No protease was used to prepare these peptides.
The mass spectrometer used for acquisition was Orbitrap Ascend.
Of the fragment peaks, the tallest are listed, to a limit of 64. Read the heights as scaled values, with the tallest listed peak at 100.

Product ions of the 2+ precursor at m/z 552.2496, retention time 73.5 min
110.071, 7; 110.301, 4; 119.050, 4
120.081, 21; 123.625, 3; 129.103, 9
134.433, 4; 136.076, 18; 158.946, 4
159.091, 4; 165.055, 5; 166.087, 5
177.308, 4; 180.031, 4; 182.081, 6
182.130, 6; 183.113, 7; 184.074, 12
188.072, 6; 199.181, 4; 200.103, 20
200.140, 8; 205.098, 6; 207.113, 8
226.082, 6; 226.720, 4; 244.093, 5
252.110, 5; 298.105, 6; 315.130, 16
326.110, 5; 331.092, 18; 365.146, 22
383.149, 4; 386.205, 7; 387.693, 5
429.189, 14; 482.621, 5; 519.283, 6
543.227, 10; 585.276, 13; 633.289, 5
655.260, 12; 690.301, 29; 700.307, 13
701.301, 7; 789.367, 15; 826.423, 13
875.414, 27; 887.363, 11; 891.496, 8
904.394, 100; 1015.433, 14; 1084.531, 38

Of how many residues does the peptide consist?
9 residues.

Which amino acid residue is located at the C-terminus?
Tryptophan (W)

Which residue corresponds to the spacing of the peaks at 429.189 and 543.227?
Subtraction gives 114.038, which matches the residue mass of asparagine (N) (114.043).

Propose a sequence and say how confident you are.
AQDVFNHSW
Match confidence: confident, 99%

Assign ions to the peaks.
110.071: immonium H, 120.081: immonium F, 159.091: immonium W, 200.103: b(2), 205.098: y(1), 244.093: int(QD), 252.110: int(NH), 298.105: b(3)-NH3, 315.130: b(3), 429.189: y(3), 543.227: y(4), 690.301: y(5), 789.367: y(6), 887.363: y(7)-NH3, 904.394: y(7), 1015.433: y(8)-NH3

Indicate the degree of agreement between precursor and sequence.
The expected m/z is 552.2489, making the error +1.3 ppm.

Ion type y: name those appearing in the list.
y1, y3, y4, y5, y6 and y7.

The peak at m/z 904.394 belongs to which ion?
At m/z 904.394: y(7), corresponding to the last 7 residues (DVFNHSW), charge 1+.